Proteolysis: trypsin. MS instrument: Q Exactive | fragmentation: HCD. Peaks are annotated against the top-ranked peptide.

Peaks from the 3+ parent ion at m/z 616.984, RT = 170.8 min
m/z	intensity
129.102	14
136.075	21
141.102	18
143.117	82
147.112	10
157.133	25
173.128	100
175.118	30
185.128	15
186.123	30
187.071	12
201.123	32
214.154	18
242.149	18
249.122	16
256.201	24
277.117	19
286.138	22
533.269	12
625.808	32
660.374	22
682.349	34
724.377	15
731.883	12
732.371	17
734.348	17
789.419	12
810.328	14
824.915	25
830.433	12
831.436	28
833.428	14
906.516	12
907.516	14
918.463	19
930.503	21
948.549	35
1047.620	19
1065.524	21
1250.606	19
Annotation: y1 +R at 175.118; y6 at 789.419; y7 +E at 918.463; y8 +F at 1065.524; y8(2+) at 533.269; y10 +GQ at 1250.606; y10(2+) at 625.808; y11(2+) +L at 682.349; y12(2+) +V at 731.883; y14(2+) +GE at 824.915; b2 +SI at 201.123; a2 at 173.128; int GEV at 286.138
Sequences that fit:
1. SIGEVLGQFEQTK(cam)AER, probability 0.55
2. SIGEVLGQFEQTKAE(cam)R, probability 0.15
Measured neutral mass: 1847.930 Da